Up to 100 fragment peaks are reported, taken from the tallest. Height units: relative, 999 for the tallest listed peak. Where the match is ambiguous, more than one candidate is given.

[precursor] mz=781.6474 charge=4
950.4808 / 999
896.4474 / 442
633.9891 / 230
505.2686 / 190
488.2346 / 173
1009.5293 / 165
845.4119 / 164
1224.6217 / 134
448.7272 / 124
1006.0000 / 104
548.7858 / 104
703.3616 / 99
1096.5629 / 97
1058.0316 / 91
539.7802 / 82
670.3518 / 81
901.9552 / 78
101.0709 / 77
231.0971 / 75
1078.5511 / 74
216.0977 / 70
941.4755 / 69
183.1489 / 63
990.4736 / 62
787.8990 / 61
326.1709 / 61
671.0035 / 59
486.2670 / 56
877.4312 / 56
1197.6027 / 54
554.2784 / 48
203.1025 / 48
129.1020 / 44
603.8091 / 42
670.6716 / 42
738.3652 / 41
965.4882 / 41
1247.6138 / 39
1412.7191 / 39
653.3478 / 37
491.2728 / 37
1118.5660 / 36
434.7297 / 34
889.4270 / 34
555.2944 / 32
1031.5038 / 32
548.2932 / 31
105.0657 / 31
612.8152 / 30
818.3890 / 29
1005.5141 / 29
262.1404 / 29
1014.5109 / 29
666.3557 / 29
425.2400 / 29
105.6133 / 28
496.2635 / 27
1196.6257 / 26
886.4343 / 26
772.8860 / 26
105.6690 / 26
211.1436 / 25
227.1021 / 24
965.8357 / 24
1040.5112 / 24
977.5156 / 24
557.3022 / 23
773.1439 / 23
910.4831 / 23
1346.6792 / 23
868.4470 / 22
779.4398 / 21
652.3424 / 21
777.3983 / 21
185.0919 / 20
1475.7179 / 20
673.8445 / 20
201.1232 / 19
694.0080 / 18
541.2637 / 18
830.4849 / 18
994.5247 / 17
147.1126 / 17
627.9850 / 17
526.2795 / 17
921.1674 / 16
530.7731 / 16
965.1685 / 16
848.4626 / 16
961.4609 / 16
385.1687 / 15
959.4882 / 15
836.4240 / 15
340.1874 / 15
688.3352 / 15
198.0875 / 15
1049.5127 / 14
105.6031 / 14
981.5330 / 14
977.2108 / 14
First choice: TEVRPSPELSQPIDVEVEKTADSKPEDK
Conf.: secure, 99%
Alternative assignments: none in contention
PTMs: none
Theoretical neutral mass: 3122.5619 Da
Bond coverage: 21 of 27
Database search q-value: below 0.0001
Taxon: Akkermansia muciniphila
Observed mass: 3122.560 Da
Order not shown by the fragments: T1-E2, V3-R4, P5-S6, P7-E8, S23-K24, P25-E26
Explained peaks: 950.4808 [y_17 2+] | 896.4474 [b_8] | 633.9891 [y_17 3+] | 505.2686 [b_9 2+] | 488.2346 [y_4] | 1009.5293 [b_9] | 845.4119 [y_15 2+] | 1224.6217 [b_11] | 448.7272 [b_8 2+] | 1006.0000 [y_18-NH3 2+] | 548.7858 [b_10 2+] | 703.3616 [y_6] | 1096.5629 [b_10] | 1058.0316 [y_19 2+] | 539.7802 [b_10-H2O 2+] | 670.3518 [b_6] | 901.9552 [y_16 2+] | 101.0709 [imm(Q)] | 231.0971 [b_2] | 1078.5511 [b_10-H2O] | 216.0977 [internal-SQ] | 941.4755 [y_17-H2O 2+] | 183.1489 [internal-PI-CO] | 990.4736 [y_9] | 787.8990 [y_14 2+] | 326.1709 [internal-PID] | 486.2670 [b_4] | 554.2784 [internal-PIDVE] | 203.1025 [a_2] | 129.1020 [y_1-H2O] | 603.8091 [b_11-H2O 2+] | 738.3652 [y_13 2+] | 1247.6138 [y_11] | 653.3478 [internal-PIDVEV] | 1118.5660 [y_10] | 889.4270 [y_8] | 612.8152 [b_11 2+] | 818.3890 [y_7] | 1005.5141 [y_18-H2O 2+] | 262.1404 [y_2] | 1014.5109 [y_18 2+] | 425.2400 [internal-PIDV] | 496.2635 [b_9-H2O 2+] | 1196.6257 [a_11] | 211.1436 [internal-PI] | 227.1021 [internal-PE] | 1346.6792 [y_12] | 868.4470 [a_8] | 652.3424 [b_6-H2O] | 777.3983 [precursor-NH3 4+] | 185.0919 [internal-PS] | 1475.7179 [y_13] | 673.8445 [y_12 2+] | 201.1232 [internal-LS] | 147.1126 [y_1] | 965.1685 [y_26 3+] | 340.1874 [internal-PEL] | 198.0875 [internal-SQ-H2O] | 1049.5127 [y_19-NH3 2+] | 981.5330 [a_9]

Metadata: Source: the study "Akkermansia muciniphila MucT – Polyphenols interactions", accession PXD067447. The sample derives from Akkermansia muciniphila ATCC BAA-835. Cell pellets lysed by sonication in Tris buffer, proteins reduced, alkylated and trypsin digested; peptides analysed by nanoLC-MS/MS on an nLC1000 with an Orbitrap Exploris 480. Sample details: strain: MucT (ATCC BAA-835); material: cells; medium: basal medium; treatment: vehicle control; time: 21 h. Digestion was done with trypsin. The spectra come from Orbitrap Exploris 480, and fragmentation was by HCD.